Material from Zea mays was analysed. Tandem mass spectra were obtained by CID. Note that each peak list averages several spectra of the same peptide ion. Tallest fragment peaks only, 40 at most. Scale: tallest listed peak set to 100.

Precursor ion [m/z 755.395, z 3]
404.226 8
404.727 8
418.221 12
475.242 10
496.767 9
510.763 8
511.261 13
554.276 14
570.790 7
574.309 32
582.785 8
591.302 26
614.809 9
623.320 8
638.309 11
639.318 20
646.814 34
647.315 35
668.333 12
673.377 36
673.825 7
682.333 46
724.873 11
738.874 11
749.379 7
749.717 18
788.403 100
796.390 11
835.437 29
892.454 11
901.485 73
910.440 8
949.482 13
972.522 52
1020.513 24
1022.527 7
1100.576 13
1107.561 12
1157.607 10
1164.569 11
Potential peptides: {"IM(+15.99)IHQPVGGASGQALDVEVQAK": "near certain"}
Modifications: oxidation on M2; Formula: C97H162N28O32S; Theoretical neutral mass: 2263.1631 Da; Share of listed intensity explained: 82%; Stretches of unproven order: I1-H4, P6-V7, V19-K22
Identified fragments: 788.403 [y7] | 901.485 [y8] | 972.522 [y9] | 682.333 [b14^2] | 673.377 [y6] | 647.315 [b13^2+i] | 646.814 [b13^2] | 574.309 [y5] | 835.437 [b7] | 1020.513 [b10] | 639.318 [b5] | 554.276 [b11^2] | 1100.576 [y10] | 511.261 [b4] | 949.482 [b9] | 418.221 [b7^2] | 738.874 [b15^2] | 1164.569 [b12] | 892.454 [b8] | 796.390 [b16^2] | 475.242 [b9^2] | 1157.607 [y11] | 910.440 [b18^2] | 582.785 [b12^2] | 510.763 [b10^2] | 749.379 [p-18^3] | 673.825 [b14-17^2] | 570.790 [y11-17^2]